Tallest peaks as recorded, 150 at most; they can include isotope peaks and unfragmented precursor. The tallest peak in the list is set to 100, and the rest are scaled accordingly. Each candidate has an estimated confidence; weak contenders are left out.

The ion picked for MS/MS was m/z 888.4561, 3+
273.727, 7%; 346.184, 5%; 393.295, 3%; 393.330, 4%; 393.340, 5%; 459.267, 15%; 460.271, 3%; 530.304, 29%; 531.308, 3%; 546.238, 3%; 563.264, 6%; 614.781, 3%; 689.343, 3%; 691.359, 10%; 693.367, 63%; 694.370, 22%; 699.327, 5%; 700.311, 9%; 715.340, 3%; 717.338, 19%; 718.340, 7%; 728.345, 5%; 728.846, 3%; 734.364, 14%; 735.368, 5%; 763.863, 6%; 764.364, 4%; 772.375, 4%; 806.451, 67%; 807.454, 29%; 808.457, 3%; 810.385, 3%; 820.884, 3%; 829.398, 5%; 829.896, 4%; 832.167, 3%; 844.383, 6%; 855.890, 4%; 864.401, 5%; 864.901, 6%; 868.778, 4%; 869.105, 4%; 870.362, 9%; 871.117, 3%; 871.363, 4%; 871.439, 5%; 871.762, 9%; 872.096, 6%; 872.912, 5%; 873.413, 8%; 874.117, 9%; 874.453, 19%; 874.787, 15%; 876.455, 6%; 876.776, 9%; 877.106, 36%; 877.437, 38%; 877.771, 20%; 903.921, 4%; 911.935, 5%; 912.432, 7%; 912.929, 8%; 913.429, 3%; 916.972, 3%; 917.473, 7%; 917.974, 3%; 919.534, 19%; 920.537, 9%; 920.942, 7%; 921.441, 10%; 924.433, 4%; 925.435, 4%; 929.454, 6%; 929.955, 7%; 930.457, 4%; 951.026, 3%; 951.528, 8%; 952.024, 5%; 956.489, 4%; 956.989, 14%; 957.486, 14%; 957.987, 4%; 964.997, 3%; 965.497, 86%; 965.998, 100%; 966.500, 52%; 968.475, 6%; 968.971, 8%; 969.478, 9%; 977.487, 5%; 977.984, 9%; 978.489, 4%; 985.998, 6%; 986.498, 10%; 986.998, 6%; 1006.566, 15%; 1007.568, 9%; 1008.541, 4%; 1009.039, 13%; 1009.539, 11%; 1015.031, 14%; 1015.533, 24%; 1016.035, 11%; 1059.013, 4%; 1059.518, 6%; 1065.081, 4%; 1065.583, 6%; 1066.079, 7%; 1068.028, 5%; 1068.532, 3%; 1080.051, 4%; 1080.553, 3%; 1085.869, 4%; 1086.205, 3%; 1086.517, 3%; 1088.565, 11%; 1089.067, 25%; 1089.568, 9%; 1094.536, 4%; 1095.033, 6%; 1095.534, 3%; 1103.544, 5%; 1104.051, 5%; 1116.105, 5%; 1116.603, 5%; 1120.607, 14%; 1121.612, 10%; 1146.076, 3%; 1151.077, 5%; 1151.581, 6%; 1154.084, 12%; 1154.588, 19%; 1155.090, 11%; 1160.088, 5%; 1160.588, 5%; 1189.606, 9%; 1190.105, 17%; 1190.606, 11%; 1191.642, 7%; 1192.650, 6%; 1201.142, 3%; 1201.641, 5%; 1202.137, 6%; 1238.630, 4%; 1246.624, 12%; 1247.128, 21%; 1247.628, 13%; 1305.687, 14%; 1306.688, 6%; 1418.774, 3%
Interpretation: (+43.01)-KNAMFVPHYNLNANSIIYALNGR 80%; alternatively K(+43.01)NAMFVPHYNLNANSIIYALNGR 5%; alternatively another sequence or form 15%
Interpreted peaks under the best match:
ion	m/z
y17++ isotope	965.998
y17++	965.497
y7	806.451
y6	693.367
y17++ 2nd isotope	966.500
y5	530.304
y7 isotope	807.454
y19++ isotope	1089.067
y18++ isotope	1015.533
y6 isotope	694.370
y22++ isotope	1247.128
y20++ isotope	1154.588
b6-NH3	717.338
y8	919.534
y21++ isotope	1190.105
y9	1006.566
y4	459.267
b6	734.364
y17-NH3++	956.989
y12	1305.687
y18++	1015.031
y17-NH3++ isotope	957.486
y10	1120.607
y22++ 2nd isotope	1247.628
y20++	1154.084
y22++	1246.624
y20++ 2nd isotope	1155.090
y19++	1088.565
y21++ 2nd isotope	1190.606
y18++ 2nd isotope	1016.035
y10 isotope	1121.612
b17++ isotope	986.498
b16-NH3++ isotope	921.441
y19++ 2nd isotope	1089.568
b17-NH3++ isotope	977.984
y21++	1189.606
y9 isotope	1007.568
y8 isotope	920.537
b15++ isotope	873.413
b16++ isotope	929.955
b6-NH3 isotope	718.340
b16-NH3++	920.942
y11	1191.642
b17++	985.998
b13-NH3++	763.863
b17++ 2nd isotope	986.998
b18-NH3++ isotope	1059.518
b16++	929.454
b15-NH3++ isotope	864.901
b19-NH3++ isotope	1095.033
b20-NH3++ isotope	1151.581
y11 isotope	1192.650
y12 isotope	1306.688
b8	968.475
b17-NH3++	977.487
y3	346.184
b15-NH3++	864.401
b6 isotope	735.368
b12-NH3++	728.345
b14++	829.398
b20-NH3++	1151.077
b15++	872.912
b14++ isotope	829.896
b18-NH3++	1059.013
y17-H2O++	956.489
b17-NH3++ 2nd isotope	978.489
b13-NH3++ isotope	764.364
y17-NH3++ 2nd isotope	957.987
y19-NH3++	1080.051
b13++	772.375
b19-NH3++	1094.536
b16++ 2nd isotope	930.457
y7 2nd isotope	808.457
y13	1418.774
b10-NH3++	614.781
y4 isotope	460.271
y5 isotope	531.308
b14-NH3++	820.884
b19-NH3++ 2nd isotope	1095.534
b12-NH3++ isotope	728.846
y19-NH3++ isotope	1080.553
y16++	916.972

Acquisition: The protease here was trypsin. These are CID spectra acquired on LTQ Orbitrap.